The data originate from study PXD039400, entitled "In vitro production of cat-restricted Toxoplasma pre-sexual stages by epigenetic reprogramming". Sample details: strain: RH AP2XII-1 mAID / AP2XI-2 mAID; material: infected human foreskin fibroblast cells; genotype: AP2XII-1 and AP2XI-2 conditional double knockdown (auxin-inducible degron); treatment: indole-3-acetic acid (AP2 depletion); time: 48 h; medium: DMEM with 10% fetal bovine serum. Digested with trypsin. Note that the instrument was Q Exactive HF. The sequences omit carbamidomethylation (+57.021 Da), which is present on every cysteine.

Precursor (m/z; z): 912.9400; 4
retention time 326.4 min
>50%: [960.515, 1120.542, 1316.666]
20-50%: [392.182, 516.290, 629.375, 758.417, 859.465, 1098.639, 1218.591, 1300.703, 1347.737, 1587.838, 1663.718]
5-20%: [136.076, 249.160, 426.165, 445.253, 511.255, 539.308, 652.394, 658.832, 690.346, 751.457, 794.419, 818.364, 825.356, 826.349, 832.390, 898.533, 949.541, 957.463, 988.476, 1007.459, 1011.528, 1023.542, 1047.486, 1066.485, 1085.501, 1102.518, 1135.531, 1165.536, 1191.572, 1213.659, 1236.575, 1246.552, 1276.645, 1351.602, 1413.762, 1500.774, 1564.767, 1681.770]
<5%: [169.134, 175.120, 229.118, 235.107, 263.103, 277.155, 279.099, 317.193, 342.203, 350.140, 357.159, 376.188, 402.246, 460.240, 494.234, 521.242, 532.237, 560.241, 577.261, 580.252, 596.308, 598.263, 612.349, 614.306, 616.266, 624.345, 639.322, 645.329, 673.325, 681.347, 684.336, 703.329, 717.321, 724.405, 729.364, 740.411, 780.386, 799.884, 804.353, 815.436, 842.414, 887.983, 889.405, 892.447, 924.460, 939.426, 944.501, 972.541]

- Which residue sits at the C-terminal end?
  Arginine (R)

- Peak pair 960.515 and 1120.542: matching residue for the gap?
  The difference is 160.027, which corresponds to cysteine (C) with carbamidomethylation, residue mass 160.031.

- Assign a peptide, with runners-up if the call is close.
  #1 LYDFLGDSWGLLMSHPHDFTPVCTTELAQAAR | 0.99

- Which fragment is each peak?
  [(1120.542, "y10+"), (1316.666, "y12+"), (960.515, "y9+"), (859.465, "y8+"), (758.417, "y7+"), (629.375, "y6+"), (516.290, "y5+"), (392.182, "b3+"), (1191.572, "y21++"), (249.160, "a2+"), (445.253, "y4+"), (1007.459, "b26+++"), (957.463, "y17++"), (136.076, "immonium Y"), (658.832, "y12++"), (426.165, "internal YDF"), (277.155, "b2+"), (376.188, "internal DFL"), (263.103, "internal DF"), (740.411, "y7-H2O+"), (235.107, "internal DF-CO"), (317.193, "y3+"), (612.349, "y6-NH3+"), (598.263, "internal PHDFT"), (175.120, "y1+"), (279.099, "internal YD"), (521.242, "b4-H2O+"), (357.159, "internal PVC"), (684.336, "y18+++")]

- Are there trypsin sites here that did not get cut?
  Zero.

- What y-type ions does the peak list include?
  y1, y3, y4, y5, y6, y7, y8, y9, y10, y12, y17, y18 and y21.

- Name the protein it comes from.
  Peroxiredoxin 6 (TGVEG_309210, A0A125YWN4, Toxoplasma gondii), residues 203 to 234 (not unique: other genes encoding it, 1).

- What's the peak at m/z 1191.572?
  The ion at m/z 1191.572 is y21++, corresponding to the last 21 residues (LMSHPHDFTPVCTTELAQAAR), charge 2+.